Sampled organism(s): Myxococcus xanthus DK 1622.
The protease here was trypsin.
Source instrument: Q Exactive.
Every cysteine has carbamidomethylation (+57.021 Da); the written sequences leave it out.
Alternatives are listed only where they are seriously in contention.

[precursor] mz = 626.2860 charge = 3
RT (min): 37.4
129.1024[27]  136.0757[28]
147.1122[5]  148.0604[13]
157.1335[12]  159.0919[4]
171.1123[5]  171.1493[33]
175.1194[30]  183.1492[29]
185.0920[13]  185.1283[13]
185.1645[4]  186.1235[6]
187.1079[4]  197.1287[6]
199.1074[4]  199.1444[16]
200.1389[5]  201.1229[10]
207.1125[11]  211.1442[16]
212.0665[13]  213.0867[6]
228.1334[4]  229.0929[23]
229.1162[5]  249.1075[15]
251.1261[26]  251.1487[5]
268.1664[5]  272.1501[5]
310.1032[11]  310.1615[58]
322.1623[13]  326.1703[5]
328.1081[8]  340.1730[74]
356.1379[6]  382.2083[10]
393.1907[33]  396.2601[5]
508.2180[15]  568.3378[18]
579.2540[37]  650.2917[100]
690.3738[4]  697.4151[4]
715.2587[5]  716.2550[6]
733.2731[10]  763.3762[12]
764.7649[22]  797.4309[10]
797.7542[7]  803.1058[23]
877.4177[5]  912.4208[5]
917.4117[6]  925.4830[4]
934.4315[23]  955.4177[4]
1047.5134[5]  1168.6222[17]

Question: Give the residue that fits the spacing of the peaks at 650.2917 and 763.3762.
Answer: They sit 113.0845 apart, and that matches leucine or isoleucine (L/I) (residue mass 113.0841).

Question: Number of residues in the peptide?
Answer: 19 residues.

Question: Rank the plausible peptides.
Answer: NNSTGGDSPLGNIAADSMR - near certain, 99%

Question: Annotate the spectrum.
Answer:
y6 650.2917
y5 579.2540
y3 393.1907
y1 175.1194
b2 229.0929
y9 934.4315
y4 508.2180
b2-NH3 212.0665
y7 763.3762
internal-PLGN 382.2083
b8 733.2731
y9-NH3 917.4117
y8 877.4177
y10 1047.5134
internal-PLG 268.1664
b8-H2O 715.2587